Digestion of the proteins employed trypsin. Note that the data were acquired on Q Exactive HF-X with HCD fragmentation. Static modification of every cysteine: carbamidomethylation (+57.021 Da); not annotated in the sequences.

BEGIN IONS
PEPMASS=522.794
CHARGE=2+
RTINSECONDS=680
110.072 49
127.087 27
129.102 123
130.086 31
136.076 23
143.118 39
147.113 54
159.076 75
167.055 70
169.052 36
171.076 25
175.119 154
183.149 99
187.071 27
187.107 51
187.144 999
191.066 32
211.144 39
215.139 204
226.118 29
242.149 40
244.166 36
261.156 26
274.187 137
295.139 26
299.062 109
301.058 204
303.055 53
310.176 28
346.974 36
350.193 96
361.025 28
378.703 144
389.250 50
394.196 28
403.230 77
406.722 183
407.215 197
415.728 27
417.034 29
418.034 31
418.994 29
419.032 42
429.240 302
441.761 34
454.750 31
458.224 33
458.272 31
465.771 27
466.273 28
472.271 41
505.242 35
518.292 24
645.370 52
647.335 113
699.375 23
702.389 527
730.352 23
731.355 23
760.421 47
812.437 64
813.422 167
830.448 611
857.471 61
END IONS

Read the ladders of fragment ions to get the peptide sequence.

Precursor neutral mass is 1043.573 Da (m/z 522.794, charge state 2+).

y series from the C-terminal end, starting value H2O + H+ (19.018):
y1 175.119: +156.101 = R
y2 274.187: +99.068 = V
y3 403.230: +129.043 = E
y 645.370: +242.140 = a gap (could be E + L/I, or K + N, in either order)
y 702.389: +57.019 = G
y 830.448: +128.059 = Q
Step from the last y ion to MH+: 214.13 = a gap (could be L/I + T, in either order)

Partial sequence: <gap 214.13>QG<gap 242.140>EVR.

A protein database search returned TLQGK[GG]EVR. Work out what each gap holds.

214.13: TL, 214.132 by calculation
242.140: K[GG], 242.138 by calculation
Total: 1043.572 Da calculated, 1043.573 Da from the precursor.

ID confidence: 0.99
Peak labels: 175.119 [y1]; 187.144 [a2]; 215.139 [b2]; 242.149 [int LQ]; 274.187 [y2]; 403.230 [y3]; 406.722 [y6-H2O^2]; 407.215 [y6-NH3^2]; 415.728 [y6^2]; 472.271 [y7^2]; 645.370 [y4]; 702.389 [y5]; 812.437 [y6-H2O]; 813.422 [y6-NH3]; 830.448 [y6]